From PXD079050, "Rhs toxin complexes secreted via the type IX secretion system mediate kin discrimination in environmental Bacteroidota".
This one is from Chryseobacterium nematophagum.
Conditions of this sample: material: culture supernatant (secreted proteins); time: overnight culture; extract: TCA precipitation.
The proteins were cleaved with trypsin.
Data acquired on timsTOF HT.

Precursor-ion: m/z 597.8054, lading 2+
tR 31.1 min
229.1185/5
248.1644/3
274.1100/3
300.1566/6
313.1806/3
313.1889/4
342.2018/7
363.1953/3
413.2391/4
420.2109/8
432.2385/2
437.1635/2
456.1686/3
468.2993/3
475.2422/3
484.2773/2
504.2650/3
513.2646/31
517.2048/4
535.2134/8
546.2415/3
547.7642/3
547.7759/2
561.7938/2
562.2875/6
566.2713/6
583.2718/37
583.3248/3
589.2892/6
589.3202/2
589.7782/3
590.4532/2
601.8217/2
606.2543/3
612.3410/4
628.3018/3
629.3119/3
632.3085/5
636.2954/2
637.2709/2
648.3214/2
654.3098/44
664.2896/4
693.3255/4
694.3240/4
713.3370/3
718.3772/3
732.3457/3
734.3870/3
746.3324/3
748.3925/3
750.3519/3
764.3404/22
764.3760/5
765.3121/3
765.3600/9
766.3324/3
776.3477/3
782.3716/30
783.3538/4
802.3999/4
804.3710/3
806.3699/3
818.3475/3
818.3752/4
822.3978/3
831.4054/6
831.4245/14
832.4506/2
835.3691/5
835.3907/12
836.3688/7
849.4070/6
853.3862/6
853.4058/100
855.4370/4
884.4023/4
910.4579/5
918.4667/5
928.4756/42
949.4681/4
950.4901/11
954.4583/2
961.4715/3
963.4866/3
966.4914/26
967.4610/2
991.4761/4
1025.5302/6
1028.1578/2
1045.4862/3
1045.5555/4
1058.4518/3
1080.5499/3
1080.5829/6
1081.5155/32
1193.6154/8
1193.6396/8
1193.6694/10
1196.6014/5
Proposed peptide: IDIAQAYGDTK
Certainty: 0.99
Elemental formula: C52H83N13O19
Monoisotopic mass: 1193.5928 Da
Organism: Chryseobacterium nematophagum
Measured neutral mass: 1193.596 Da
Marked peaks: 248.1644 [y2], 420.2109 [y4], 583.2718 [y5], 654.3098 [y6], 782.3716 [y7], 853.4058 [y8], 966.4914 [y9], 1081.5155 [y10], 229.1185 [b2], 342.2018 [b3], 413.2391 [b4], 612.3410 [b6], 636.2954 [y6-H2O], 835.3907 [y8-H2O], 949.4681 [y9-NH3], 589.2892 [p-NH3++], 300.1566 [internal-DIA], 313.1889 [internal-IAQ], 437.1635 [internal-YGDT]